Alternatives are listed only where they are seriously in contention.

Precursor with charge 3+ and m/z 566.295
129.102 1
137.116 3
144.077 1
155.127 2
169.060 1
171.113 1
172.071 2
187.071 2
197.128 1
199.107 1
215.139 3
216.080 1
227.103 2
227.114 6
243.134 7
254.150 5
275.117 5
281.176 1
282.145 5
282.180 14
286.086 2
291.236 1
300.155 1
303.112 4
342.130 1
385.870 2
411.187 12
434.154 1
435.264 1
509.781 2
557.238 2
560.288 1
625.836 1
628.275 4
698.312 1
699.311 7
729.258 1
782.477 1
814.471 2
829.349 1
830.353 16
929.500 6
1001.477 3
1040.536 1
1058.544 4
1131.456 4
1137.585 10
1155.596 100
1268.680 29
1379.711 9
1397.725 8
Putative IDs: {"EGLELPEDEEEK(+8)K(+8)K(+8)": 0.99}
Formula: C53[13C]18H117N11[15N]6O29
Bond coverage: 9 of 13
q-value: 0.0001
Precursor neutral mass: 1695.863 Da
Interpreted peaks: 137.116 y1-H2O, 155.127 y1, 169.060 b2-H2O, 171.113 int GL, 187.071 b2, 199.107 int PE-CO, 215.139 int LE-CO, 227.103 int PE, 243.134 int LE, 282.145 b3-H2O, 291.236 y2, 300.155 b3, 342.130 int PED, 411.187 b4-H2O, 560.288 precursor-H2O+++, 625.836 y10-H2O++, 729.258 int PEDEEE, 814.471 y6, 929.500 y7, 1040.536 y8-H2O, 1058.544 y8, 1137.585 y9-H2O, 1155.596 y9, 1268.680 y10, 1379.711 y11-H2O, 1397.725 y11

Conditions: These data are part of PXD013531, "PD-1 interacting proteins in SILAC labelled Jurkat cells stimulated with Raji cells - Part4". Species of origin: Homo sapiens. Recorded for this sample: strain: Jurkat T cells with heavy-labelled Raji B cells; material: PD-1-OST affinity-purified complexes from cell lysate; extract: Strep-Tactin affinity purification. Peptides were produced with trypsin as the protease. Recorded on Orbitrap Fusion Lumos. Fragments with a clear isotope pattern were recalculated as singly charged ions.